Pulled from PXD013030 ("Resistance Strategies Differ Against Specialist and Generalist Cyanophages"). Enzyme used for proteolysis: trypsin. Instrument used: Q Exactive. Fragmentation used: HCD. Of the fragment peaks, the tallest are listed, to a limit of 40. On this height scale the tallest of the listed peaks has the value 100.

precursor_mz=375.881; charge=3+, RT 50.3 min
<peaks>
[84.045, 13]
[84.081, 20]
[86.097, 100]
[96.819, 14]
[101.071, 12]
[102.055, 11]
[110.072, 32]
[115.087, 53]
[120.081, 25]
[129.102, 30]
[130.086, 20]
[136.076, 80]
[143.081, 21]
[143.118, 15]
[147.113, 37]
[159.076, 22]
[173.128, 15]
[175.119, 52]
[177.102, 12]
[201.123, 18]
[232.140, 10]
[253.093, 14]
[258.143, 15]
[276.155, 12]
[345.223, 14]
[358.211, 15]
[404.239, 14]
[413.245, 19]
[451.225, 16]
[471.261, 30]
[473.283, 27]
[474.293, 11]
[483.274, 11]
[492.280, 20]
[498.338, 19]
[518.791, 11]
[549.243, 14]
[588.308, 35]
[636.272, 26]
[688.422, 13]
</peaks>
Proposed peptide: AATGHTIVVEK (confidence 99%)
Modified residues: none
Formula: C49H84N14O16
Monoisotopic mass: 1124.6190 Da
Explained intensity: 51%
Backbone bonds with an ion: 6 of 10
Stretches of unproven order: T3-G4, T6-I7
Assigned peaks: y1 at 147.113 | y2 at 276.155 | y4 at 474.293 | y6 at 688.422 | y7^2+ at 413.245 | y9^2+ at 492.280 | b2 at 143.081 | y1-H2O at 129.102 | y1-NH3 at 130.086 | y2-H2O at 258.143 | y7-H2O^2+ at 404.239 | y9-H2O^2+ at 483.274 | y10-H2O^2+ at 518.791 | a2 at 115.087 | TG internal at 159.076 | immonium E-H2O at 84.045 | immonium K-NH3 at 84.081 | immonium L/I at 86.097 | immonium E at 102.055 | immonium H at 110.072